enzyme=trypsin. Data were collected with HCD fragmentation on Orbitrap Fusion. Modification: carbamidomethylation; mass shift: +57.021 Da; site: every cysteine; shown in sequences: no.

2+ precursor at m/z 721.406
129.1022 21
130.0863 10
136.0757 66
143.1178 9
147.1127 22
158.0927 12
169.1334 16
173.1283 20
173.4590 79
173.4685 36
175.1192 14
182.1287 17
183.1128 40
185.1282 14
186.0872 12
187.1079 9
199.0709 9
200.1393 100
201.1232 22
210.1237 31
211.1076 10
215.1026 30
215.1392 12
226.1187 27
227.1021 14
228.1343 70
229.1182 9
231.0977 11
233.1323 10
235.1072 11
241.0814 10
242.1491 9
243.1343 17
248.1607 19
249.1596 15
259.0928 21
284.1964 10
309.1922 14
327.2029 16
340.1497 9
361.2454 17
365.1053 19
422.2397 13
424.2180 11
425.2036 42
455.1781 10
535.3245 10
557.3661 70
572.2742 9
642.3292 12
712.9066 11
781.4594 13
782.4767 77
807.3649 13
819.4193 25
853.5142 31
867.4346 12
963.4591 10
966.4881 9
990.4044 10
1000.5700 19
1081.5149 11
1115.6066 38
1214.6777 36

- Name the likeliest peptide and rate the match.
  QVVDFAPQPVITK [secure]

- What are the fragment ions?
  147.1127 y1, 248.1607 y2, 361.2454 y3, 557.3661 y5, 782.4767 y7, 853.5142 y8, 1115.6066 y10, 1214.6777 y11, 228.1343 b2, 327.2029 b3, 129.1022 y1-H2O, 130.0863 y1-NH3, 210.1237 b2-H2O, 211.1076 b2-NH3, 309.1922 b3-H2O, 424.2180 b4-H2O, 425.2036 b4-NH3, 572.2742 b5-NH3, 642.3292 b6-H2O, 867.4346 b8-H2O, 200.1393 a2, 187.1079 internal-VD-CO, 215.1026 internal-VD, 215.1392 internal-IT, 226.1187 internal-PQ, 422.2397 internal-PQPV, 535.3245 internal-PQPVI

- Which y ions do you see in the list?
  y1, y2, y3, y5, y7, y8, y10 and y11.

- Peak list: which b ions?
  b2 and b3.

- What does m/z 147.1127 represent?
  The ion y1 accounts for m/z 147.1127: the last residue (K), charge 1+.

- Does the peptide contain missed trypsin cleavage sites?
  No, none.